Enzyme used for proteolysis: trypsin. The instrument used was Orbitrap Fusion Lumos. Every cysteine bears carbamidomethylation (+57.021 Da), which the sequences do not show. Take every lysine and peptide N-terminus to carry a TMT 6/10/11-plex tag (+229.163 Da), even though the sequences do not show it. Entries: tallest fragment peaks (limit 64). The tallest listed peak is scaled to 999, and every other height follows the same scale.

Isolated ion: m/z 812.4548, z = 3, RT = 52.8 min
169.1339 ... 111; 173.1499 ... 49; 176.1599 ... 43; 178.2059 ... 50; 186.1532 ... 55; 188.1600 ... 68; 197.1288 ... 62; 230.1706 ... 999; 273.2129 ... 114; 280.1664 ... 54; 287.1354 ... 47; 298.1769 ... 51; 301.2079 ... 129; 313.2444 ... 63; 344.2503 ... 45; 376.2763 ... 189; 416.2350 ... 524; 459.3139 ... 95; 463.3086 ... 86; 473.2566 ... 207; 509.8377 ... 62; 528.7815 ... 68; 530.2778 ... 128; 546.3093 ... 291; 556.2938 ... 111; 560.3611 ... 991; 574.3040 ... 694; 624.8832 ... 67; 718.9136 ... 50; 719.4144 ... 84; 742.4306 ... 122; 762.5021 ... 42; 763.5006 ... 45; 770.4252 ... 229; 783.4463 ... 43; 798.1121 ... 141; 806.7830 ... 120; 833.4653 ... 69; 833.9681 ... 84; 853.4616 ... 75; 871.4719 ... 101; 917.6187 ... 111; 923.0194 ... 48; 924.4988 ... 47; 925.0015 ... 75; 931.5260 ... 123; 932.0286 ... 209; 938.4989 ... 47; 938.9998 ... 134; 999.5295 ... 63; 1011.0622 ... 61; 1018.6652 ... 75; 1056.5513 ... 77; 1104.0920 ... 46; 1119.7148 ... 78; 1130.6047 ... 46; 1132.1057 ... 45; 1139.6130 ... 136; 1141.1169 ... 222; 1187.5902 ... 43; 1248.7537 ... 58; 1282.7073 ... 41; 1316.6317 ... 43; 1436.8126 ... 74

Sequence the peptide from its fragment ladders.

The precursor ion (m/z 812.4548, charge 3+) has a neutral mass of 2434.343 Da.

y series, read from the C-terminus, starting from water plus a proton (19.018):
y1 376.2763: +357.2585 = K(+229.16)
y2 463.3086: +87.0323 = S
y3 560.3611: +97.0525 = P
y4 917.6187: +357.2576 = K(+229.16)
y5 1018.6652: +101.0465 = T
y6 1119.7148: +101.0496 = T
y7 1248.7537: +129.0389 = E
y9 1436.8126: +188.0589 = possibly G + M (order not shown)
Intact peptide (MH+) less the final y ion: 998.54 = unidentified residues

We read the b series from the N-terminus, starting from a proton (1.007):
b1 301.2079: +300.2006 = A with the terminal +229.16
b2 416.2350: +115.0271 = D
b3 473.2566: +57.0216 = G
b4 574.3040: +101.0474 = T
b6 770.4252: +196.1212 = possibly P + V (order not shown)
b7 871.4719: +101.0467 = T
b8 999.5295: +128.0576 = Q
b9 1056.5513: +57.0218 = G
b10 1187.5902: +131.0389 = M
b11 1316.6317: +129.0415 = E

That gives ADGT[196.1212 Da]TQGMETTKPSK; these steps do not settle the rest.

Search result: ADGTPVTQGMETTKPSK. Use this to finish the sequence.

196.1212 = PV (calculated 196.121)
Whole peptide: calculated 2434.335 Da, measured 2434.343.

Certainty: 0.99
Labelled peaks: {"y1": 376.2763, "y2": 463.3086, "y3": 560.3611, "y4": 917.6187, "y4++": 459.3139, "y5": 1018.6652, "y5++": 509.8377, "y6": 1119.7148, "y7": 1248.7537, "y7++": 624.8832, "y9": 1436.8126, "y9++": 718.9136, "y11++": 833.4653, "y13++": 931.5260, "b1": 301.2079, "b2": 416.2350, "b3": 473.2566, "b4": 574.3040, "b6": 770.4252, "b7": 871.4719, "b8": 999.5295, "b9": 1056.5513, "b10": 1187.5902, "b11": 1316.6317, "b14++": 938.4989, "y13-NH3++": 923.0194, "b4-H2O": 556.2938, "b7-H2O": 853.4616, "a1": 273.2129, "a4": 546.3093, "a6": 742.4306, "p-NH3+++": 806.7830, "int PV-CO": 169.1339, "int PV": 197.1288, "int TPV-H2O": 280.1664, "int TQG": 287.1354, "int TPV": 298.1769, "intact tag": 230.1706, "y9++ M+1": 719.4144, "y11++ M+1": 833.9681, "y13++ M+1": 932.0286}